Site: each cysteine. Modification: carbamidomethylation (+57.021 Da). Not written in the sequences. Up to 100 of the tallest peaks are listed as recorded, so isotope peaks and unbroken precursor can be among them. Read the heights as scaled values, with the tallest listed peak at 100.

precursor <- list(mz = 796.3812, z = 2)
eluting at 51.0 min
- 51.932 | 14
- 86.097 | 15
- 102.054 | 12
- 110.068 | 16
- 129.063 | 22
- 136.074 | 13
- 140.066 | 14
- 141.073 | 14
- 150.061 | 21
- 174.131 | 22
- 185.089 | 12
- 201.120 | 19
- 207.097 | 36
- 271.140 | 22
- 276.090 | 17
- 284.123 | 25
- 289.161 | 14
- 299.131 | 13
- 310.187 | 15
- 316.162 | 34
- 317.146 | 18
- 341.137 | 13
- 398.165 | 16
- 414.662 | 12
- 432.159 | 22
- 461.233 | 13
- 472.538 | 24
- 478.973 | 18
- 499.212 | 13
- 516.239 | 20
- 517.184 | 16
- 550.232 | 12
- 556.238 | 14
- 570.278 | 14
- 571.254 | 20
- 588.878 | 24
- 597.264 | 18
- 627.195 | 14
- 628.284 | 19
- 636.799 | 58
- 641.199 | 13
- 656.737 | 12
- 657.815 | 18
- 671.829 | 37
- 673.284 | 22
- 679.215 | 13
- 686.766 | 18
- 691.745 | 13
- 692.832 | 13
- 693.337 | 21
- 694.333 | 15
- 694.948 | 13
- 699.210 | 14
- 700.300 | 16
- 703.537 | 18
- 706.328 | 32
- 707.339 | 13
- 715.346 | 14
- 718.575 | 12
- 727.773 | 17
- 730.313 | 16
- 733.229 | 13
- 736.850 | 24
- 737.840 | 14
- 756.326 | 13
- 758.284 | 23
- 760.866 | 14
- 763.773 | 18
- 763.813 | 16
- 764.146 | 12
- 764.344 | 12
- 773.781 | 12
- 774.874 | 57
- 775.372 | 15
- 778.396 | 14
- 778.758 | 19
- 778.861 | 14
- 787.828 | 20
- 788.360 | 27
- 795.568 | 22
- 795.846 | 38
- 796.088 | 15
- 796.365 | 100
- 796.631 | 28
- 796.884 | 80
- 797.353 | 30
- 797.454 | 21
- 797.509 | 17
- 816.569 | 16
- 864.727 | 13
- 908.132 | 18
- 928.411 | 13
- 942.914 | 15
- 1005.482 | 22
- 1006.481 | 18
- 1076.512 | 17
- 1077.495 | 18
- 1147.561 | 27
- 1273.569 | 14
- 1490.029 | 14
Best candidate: (+43.01)-SGKEAADAIRDDLST (favoured, 65%); SGK(+43.01)EAADAIRDDLST (outside chance, 25%)
These differ only in where the modification sits.
Taxon: Haloferax mediterranei
Measured neutral mass: 1590.748 Da
Ion assignments under the best match:
immonium L/I	86.097
y1-H2O	102.054
y2	207.097
b3-NH3	299.131
b3	316.162
b5-NH3	499.212
b5	516.239
y5	550.232
b11-H2O++	570.278
b12-NH3++	628.284
b12++	636.799
b13++	693.337
y6	706.328
b14++	736.850
b8-NH3	756.326
y9	1005.482
y9 13C	1006.481
y10	1076.512
y11	1147.561

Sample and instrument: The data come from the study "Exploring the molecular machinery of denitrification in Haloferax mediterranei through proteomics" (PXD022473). Organism(s): Haloferax mediterranei ATCC 33500. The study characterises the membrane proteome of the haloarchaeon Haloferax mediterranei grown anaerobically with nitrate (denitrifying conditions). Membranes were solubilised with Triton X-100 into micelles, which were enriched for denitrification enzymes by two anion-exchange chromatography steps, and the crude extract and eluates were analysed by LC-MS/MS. Conditions of this sample: strain: R-4 (ATCC 33500); material: membrane fraction (detergent micelles); genotype: wild type; treatment: anaerobic with 50 mM nitrate (denitrifying); time: 6 days anaerobic incubation; medium: 20% salt water with 0.5% yeast extract; extract: Triton X-100 solubilised membrane proteins; method: reversed-phase peptide LC, positive ESI QTOF, Auto MS/MS. The protein sample was treated with trypsin for digestion. Fragment ions were generated by CID.